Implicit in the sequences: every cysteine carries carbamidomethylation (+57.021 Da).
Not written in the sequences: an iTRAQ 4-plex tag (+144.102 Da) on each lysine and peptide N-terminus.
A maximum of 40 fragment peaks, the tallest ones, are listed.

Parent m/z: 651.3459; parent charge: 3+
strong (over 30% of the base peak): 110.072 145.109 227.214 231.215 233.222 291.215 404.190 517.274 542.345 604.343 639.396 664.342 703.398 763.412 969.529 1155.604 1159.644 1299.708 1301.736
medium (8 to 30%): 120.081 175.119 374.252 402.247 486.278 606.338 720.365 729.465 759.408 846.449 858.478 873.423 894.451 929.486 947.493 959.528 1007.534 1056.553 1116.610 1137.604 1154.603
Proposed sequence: GSDLFVTTHFPPAM(+15.99)K, 0.99
PTMs: oxidation on M14 | Precursor error: +2.1 ppm | Matched intensity: 43% | From protein: Twitching motility protein PilT (NGO_0346, Q5F9P7) | Protein's organism: Neisseria gonorrhoeae | Observed mass: 1951.016 Da
Interpreted peaks: y(1)+ at 291.215, y(4)+ at 606.338, y(5)+ at 703.398, b(3)+ at 404.190, b(4)+ at 517.274, b(5)+ at 664.342, b(6)+ at 763.412, y(2)-CH4SO+ at 374.252, y(4)-CH4SO+ at 542.345, y(5)-CH4SO+ at 639.396, b(7)-H2O+ at 846.449, b(8)-H2O+ at 947.493, imm(H) at 110.072, imm(F) at 120.081, tag ion at 145.109

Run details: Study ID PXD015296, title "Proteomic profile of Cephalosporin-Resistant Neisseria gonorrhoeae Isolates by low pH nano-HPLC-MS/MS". Derived from Neisseria gonorrhoeae. Recorded for this sample: material: cells; medium: GC agar; time: 20 h growth; extract: whole-cell lysate, tryptic peptides; itraq channels: reference strain ATCC 49226 (114) and three cephalosporin-resistant clinical isolates (115, 116, 117). The protease used was trypsin. For these measurements the instrument was Q Exactive.